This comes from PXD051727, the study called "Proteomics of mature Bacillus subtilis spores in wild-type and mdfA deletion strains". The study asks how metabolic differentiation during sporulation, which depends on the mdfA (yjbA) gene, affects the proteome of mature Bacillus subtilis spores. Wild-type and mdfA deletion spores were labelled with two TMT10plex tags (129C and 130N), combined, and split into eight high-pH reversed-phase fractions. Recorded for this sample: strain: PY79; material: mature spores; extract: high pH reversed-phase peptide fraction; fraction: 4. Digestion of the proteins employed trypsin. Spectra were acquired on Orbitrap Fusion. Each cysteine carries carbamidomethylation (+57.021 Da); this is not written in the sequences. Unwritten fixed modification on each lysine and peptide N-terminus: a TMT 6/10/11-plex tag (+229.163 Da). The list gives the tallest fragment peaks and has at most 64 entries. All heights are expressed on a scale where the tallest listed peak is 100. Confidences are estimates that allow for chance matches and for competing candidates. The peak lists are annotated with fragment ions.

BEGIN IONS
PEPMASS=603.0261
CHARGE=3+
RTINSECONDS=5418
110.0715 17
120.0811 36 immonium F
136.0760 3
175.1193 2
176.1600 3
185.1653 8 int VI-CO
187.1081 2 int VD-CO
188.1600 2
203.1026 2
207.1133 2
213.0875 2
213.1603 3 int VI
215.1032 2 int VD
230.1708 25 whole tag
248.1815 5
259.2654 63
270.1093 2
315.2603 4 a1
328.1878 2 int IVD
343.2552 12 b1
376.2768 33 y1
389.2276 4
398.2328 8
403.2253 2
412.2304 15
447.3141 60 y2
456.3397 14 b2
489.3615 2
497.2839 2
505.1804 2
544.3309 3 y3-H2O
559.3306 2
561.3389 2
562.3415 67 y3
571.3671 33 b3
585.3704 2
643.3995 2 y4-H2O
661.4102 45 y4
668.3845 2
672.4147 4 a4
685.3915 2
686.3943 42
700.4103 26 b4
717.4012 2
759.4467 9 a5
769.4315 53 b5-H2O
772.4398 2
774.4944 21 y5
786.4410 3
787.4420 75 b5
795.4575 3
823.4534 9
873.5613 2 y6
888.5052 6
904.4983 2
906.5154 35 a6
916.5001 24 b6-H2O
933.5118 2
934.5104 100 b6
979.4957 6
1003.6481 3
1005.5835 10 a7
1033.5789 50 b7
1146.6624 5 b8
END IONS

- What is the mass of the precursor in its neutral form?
  1806.056 Da, calculated as (m/z − 1.00728) × 3.

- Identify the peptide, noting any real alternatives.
    LLDESFVIVDAK 0.99

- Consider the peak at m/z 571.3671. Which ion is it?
  The peak at m/z 571.3671 is assigned to b3, which represents the first 3 residues (LLD), charge 1+.

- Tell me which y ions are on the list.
  y1, y2, y3, y4, y5 and y6.

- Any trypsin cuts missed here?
  No missed cleavages.